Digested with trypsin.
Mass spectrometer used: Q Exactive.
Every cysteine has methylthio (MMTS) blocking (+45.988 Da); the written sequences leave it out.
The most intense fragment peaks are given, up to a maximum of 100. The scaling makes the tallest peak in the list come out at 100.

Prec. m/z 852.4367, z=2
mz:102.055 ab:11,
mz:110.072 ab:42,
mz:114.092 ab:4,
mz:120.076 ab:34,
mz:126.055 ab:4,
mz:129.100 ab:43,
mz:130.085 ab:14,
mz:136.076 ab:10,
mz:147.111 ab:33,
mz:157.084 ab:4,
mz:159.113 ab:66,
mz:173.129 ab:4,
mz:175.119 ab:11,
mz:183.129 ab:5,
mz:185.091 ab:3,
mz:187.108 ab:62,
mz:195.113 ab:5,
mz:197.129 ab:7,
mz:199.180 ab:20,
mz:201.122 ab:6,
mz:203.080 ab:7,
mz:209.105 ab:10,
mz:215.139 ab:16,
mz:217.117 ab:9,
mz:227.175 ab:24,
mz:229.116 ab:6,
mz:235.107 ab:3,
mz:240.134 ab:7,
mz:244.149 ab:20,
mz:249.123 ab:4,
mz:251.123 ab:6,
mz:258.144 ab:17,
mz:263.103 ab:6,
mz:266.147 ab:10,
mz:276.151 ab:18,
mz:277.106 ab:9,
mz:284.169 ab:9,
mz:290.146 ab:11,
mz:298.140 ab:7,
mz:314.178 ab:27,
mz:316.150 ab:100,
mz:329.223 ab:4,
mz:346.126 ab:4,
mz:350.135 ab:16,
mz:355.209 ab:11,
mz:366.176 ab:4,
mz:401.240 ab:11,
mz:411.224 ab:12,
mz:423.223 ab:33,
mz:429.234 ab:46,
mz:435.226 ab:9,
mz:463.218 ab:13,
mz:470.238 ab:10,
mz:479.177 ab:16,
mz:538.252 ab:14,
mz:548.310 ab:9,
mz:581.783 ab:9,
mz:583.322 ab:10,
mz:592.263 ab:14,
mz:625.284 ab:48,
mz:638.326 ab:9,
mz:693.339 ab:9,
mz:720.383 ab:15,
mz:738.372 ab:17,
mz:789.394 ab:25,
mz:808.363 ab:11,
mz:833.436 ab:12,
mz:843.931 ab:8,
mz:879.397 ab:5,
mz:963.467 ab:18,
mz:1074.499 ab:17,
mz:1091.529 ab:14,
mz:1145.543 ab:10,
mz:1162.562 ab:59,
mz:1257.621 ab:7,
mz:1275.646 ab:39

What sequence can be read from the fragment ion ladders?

Precursor m/z = 852.4367, charge = 2+, neutral mass = 1702.859 Da.

y ions, from the C-terminus, starting at water plus a proton (19.018):
y1 147.111: +128.093 = K
y2 284.169: +137.058 = H
y3 355.209: +71.040 = A
y4 470.238: +115.029 = D
y5 583.322: +113.084 = L/I
y6 720.383: +137.061 = H
y8 963.467: +243.084 = possibly D + Q, or E + N, or G + W (order not shown)
y9 1091.529: +128.062 = Q
y10 1162.562: +71.033 = A
y11 1275.646: +113.084 = L/I
MH+ - last y ion: 428.22 = a gap (residues unknown)

The b ions, taken from the N-terminus, build up from a proton (1.007):
b2 187.108: +186.101 = possibly S + V (order not shown)
b3 316.150: +129.042 = E
b4 429.234: +113.084 = L/I

What the steps support is <186.101>ELLAQ<243.084>HLDAHK; they leave the rest open. Any L could be I.

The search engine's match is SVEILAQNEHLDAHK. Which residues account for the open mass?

SV weighs 186.100, for the gap of 186.101.
NE weighs 243.086, for the gap of 243.084.
Whole peptide: calculated 1702.864 Da, measured 1702.859.

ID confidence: 99%
What each peak is: 147.111 y1 | 284.169 y2 | 355.209 y3 | 470.238 y4 | 583.322 y5 | 720.383 y6 | 963.467 y8 | 1091.529 y9 | 1162.562 y10 | 581.783 y10^2 | 1275.646 y11 | 638.326 y11^2 | 187.108 b2 | 316.150 b3 | 429.234 b4 | 130.085 y1-NH3 | 1074.499 y9-NH3 | 1145.543 y10-NH3 | 1257.621 y11-H2O | 298.140 b3-H2O | 411.224 b4-H2O | 159.113 a2 | 401.240 a4 | 843.931 prec-NH3^2 | 199.180 int. IL-CO | 209.105 int. AH | 227.175 int. IL | 366.176 int. HLD | 102.055 immonium E | 110.072 immonium H